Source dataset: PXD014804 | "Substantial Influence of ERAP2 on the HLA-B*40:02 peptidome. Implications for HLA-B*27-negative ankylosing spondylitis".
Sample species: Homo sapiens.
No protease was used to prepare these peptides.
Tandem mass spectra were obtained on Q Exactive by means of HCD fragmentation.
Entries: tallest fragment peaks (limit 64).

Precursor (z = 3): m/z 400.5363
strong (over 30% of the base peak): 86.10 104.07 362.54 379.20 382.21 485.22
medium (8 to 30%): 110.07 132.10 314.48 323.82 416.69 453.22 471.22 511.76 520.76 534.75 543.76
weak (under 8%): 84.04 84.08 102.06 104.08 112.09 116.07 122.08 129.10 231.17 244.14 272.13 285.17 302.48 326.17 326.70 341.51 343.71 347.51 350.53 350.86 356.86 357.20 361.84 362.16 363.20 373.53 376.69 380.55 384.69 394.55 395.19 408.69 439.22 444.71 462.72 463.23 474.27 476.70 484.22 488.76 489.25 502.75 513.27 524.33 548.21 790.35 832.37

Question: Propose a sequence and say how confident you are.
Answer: RDM(+15.99)EQRHVL, probability 0.99

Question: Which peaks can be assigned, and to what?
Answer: 84.04 imm. E-18; 86.10 imm. L/I; 102.06 imm. E; 110.07 imm. H; 112.09 imm. R-17; 132.10 y1; 231.17 y2; 244.14 a2; 272.13 b2; 285.17 internal-QR; 326.70 y5(2+); 379.20 precursor-64(3+); 416.69 b6(2+); 476.70 b7-17(2+); 484.22 b4-64; 485.22 b7(2+); 524.33 y4; 534.75 b8(2+); 548.21 b4; 832.37 b6